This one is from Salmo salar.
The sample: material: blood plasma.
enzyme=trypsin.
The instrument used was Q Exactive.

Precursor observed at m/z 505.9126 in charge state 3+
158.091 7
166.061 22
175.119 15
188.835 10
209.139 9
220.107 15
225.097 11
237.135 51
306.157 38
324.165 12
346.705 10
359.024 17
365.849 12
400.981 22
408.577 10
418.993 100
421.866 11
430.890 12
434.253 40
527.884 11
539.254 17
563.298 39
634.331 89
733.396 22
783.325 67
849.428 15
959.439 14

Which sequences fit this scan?
VHSGSAEDVAEMRK (99%)

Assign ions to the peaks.
634.331 is y5, 783.325 is b8, 237.135 is b2, 434.253 is y3, 563.298 is y4, 306.157 is b3-H2O, 733.396 is y6, 539.254 is b6, 324.165 is b3, 225.097 is internal HS, 209.139 is a2

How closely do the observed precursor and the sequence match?
Since the calculated m/z is 505.9122, the error works out to +0.8 ppm.